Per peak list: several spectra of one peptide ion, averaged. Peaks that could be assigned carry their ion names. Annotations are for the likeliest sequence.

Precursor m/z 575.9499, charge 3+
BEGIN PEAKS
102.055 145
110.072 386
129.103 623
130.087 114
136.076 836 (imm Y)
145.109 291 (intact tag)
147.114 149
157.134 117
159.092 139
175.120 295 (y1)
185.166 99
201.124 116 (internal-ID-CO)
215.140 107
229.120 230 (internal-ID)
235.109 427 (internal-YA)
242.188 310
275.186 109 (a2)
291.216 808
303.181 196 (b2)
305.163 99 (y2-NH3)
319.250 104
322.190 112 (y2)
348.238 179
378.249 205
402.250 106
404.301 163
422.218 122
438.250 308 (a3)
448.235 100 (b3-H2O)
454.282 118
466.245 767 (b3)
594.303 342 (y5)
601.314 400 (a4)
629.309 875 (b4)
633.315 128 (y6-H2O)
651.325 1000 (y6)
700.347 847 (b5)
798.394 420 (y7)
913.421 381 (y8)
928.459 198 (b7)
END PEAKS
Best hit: [iTRAQ4plex]-GTYYAIDFGGTNFR (99%)
Mods: an iTRAQ 4-plex tag on the N-terminus | Formula: C77[13C]3H112N19[15N]O23 | Monoisotopic mass: 1724.8280 Da | Explained intensity: 68% | Bonds covered: 10 of 13 | Order not shown by the fragments: G1-T2, G10-N12

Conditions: Sample organism: Plasmodium falciparum. Fragmentation type: HCD.